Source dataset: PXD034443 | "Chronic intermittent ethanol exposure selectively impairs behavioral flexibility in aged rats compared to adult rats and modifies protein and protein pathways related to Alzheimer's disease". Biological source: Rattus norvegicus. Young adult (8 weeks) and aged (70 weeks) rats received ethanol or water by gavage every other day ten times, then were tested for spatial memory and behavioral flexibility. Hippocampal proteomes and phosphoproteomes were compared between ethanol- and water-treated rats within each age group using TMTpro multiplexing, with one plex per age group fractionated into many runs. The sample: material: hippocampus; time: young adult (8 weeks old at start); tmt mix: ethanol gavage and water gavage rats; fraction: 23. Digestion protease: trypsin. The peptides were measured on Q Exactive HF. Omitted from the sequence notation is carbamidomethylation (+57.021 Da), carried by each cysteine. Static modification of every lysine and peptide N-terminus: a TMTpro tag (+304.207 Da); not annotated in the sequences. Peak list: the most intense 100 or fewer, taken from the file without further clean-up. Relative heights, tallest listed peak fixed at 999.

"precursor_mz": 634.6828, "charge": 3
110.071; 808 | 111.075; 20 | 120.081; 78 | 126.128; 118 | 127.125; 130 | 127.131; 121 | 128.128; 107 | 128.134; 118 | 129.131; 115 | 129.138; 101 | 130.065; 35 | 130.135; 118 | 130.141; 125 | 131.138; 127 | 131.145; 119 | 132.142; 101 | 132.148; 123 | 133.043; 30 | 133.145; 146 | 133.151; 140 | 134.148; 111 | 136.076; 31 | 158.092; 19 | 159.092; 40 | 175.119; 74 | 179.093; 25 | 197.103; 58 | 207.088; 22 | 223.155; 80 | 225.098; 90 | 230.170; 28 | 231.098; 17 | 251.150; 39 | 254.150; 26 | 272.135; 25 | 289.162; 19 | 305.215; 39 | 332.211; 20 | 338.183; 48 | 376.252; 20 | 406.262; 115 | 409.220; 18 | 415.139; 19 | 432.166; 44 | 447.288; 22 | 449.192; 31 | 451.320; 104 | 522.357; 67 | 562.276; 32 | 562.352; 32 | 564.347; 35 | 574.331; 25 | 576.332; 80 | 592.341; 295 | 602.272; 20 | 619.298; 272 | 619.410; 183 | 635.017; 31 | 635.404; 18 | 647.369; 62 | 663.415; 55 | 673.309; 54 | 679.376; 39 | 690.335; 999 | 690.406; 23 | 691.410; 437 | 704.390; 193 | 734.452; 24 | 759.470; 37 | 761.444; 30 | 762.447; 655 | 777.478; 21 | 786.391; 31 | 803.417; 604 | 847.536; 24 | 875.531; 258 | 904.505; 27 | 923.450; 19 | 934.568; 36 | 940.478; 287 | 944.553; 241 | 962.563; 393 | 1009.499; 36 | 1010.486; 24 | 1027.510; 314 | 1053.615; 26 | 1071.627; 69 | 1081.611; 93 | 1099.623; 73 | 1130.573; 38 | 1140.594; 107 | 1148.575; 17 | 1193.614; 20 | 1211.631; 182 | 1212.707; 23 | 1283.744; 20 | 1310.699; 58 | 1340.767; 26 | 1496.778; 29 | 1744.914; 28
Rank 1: TWVALSHIAGLCNR 99%
Modified residues: only the fixed ones
Formula: C78[13C]7H137N23[15N]2O22S
Theoretical neutral mass: 1901.0266 Da
Backbone bonds with an ion: 13 of 13
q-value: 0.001
Protein match: Sodium/potassium-transporting ATPase subunit alpha-3 (Atp1a3, P06687)
Organism: Rattus norvegicus
Peptide ends: one end was not made by the enzyme
Order not shown by the fragments: none
Fragment ions: [(175.119, "y1"), (289.162, "y2"), (449.192, "y3"), (225.098, "y3²⁺"), (562.276, "y4"), (619.298, "y5"), (690.335, "y6"), (803.417, "y7"), (940.478, "y8"), (1027.510, "y9"), (1140.594, "y10"), (1211.631, "y11"), (1310.699, "y12"), (1496.778, "y13"), (406.262, "b1"), (592.341, "b2"), (691.410, "b3"), (762.447, "b4"), (875.531, "b5"), (962.563, "b6"), (1099.623, "b7"), (1212.707, "b8"), (1283.744, "b9"), (1340.767, "b10"), (158.092, "y1-NH3"), (272.135, "y2-NH3"), (432.166, "y3-NH3"), (602.272, "y5-NH3"), (673.309, "y6-NH3"), (786.391, "y7-NH3"), (923.450, "y8-NH3"), (1009.499, "y9-H2O"), (1010.486, "y9-NH3"), (1193.614, "y11-H2O"), (574.331, "b2-H2O"), (944.553, "b6-H2O"), (1081.611, "b7-H2O"), (564.347, "a2"), (663.415, "a3"), (734.452, "a4"), (847.536, "a5"), (934.568, "a6"), (1071.627, "a7"), (223.155, "int(HI-CO)"), (251.150, "int(HI)"), (338.183, "int(LSH)"), (409.220, "int(ALSH)"), (110.071, "imm. H"), (133.043, "imm. C(cam)"), (159.092, "imm. W"), (305.215, "intact tag"), (126.128, "reporter ion"), (127.125, "reporter ion"), (127.131, "reporter ion"), (128.128, "reporter ion"), (128.134, "reporter ion"), (129.131, "reporter ion"), (129.138, "reporter ion"), (130.135, "reporter ion"), (130.141, "reporter ion"), (131.138, "reporter ion"), (131.145, "reporter ion"), (132.142, "reporter ion"), (132.148, "reporter ion"), (133.145, "reporter ion"), (133.151, "reporter ion"), (134.148, "reporter ion"), (111.075, "imm. H isotope")]